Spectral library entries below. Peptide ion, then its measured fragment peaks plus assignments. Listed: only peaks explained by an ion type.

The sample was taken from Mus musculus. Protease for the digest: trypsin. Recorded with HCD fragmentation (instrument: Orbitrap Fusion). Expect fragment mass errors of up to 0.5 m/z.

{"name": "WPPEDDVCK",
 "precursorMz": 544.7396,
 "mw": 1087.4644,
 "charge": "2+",
 "peaks": [[805.34,100,"y7"],[451.86,90,"y8^2+"],[806.33,49,"y7 13C"],[902.43,48,"y8"],[130.10,40,"y1-NH3"],[129.11,40,"y1-H2O"],[256.20,30,"a2"],[903.45,25,"y8 13C"],[284.13,22,"b2"],[403.40,20,"y7^2+"],[250.12,17,"y2"],[349.21,11,"y3"],[708.31,8,"y6"]]}
Match confidence: 0.99

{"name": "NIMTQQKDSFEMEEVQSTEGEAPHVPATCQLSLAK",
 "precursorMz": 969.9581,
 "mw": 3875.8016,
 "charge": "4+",
 "peaks": [[1031.59,100,"y10"],[1033.91,70,"y20^2+"],[1217.65,69,"y33^3+"],[200.18,66,"a2 or y2-H2O"],[1063.78,61,"b18^2+"],[926.67,60,"y18^2+"],[1083.82,58,"y21^2+"],[228.16,48,"b2"],[856.65,45,"b14^2+"],[811.68,44,"y16^2+"],[1212.94,32,"y23^2+"],[718.59,30,"y14^2+ or b12-H2O^2+"],[1322.62,27,"b11"],[1364.72,26,"y13"],[791.78,26,"b13^2+"],[875.86,25,"y17^2+"],[683.18,21,"y13^2+"],[1130.70,20,"y11"],[1278.36,19,"y24^2+"],[129.13,19,"y1-H2O"],[1267.68,18,"y12"],[359.19,16,"b3"],[1365.77,15,"y13 13C"],[460.26,14,"b4"],[661.79,14,"b11^2+"],[1323.58,14,"b11 13C"],[418.29,11,"y4"],[588.46,10,"b5 or b10-H2O^2+"],[147.08,9,"y1"],[570.44,8,"b5-H2O"],[1453.63,4,"b12"]]}
Match confidence: 0.99

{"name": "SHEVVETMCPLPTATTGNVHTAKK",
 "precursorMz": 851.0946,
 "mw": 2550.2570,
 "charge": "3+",
 "peaks": [[663.55,100,"y13^2+"],[1325.75,66,"y13"],[1016.47,54,"b9"],[354.16,51,"b3"],[225.12,46,"b2"],[564.58,42,"y11^2+"],[129.13,41,"y1-H2O"],[1326.72,40,"y13 13C"],[453.27,36,"b4"],[1056.59,33,"y10"],[955.57,31,"y9"],[768.56,28,"y15^2+"],[1017.52,28,"b9 13C"],[557.38,25,"b10^2+"],[1226.49,25,"b11"],[654.52,23,"y13-H2O^2+"],[552.34,21,"b5"],[1164.32,21,"y22^2+"],[681.37,20,"b6"],[1228.63,20,"y12"],[1227.47,18,"b11 13C"],[584.41,18,"y5"],[1127.61,17,"y11"],[147.05,16,"y1"],[615.22,14,"y12^2+"],[1229.61,14,"y12 13C"],[197.12,13,"a2"],[454.32,12,"b4 13C"],[1438.77,4,"y14"],[1424.65,3,"b13"],[1535.93,3,"y15"],[1536.82,2,"y15 13C"]]}
Match confidence: 0.99

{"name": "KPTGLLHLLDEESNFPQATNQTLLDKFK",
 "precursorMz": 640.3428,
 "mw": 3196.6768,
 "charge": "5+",
 "peaks": [[752.65,100,"y13^2+"],[129.11,35,"y1-H2O"],[774.60,34,"b14^2+"],[609.50,33,"b11^2+"],[674.09,32,"b12^2+"],[765.59,29,"b14-H2O^2+"],[717.58,25,"b13^2+"],[120.21,23,"Imm-F"],[226.09,20,"b2"],[537.30,12,"y4"],[825.80,11,"y14^2+"],[487.50,11,"b9^2+"],[973.71,10,"b9"],[374.19,9,"b7^2+"],[422.45,8,"y3"],[1278.68,7,"y11"],[1094.69,6,"b20-H2O^2+"],[1279.70,5,"y11 13C"],[1217.69,5,"b11"],[1207.69,5,"y10"]]}
Match confidence: 0.99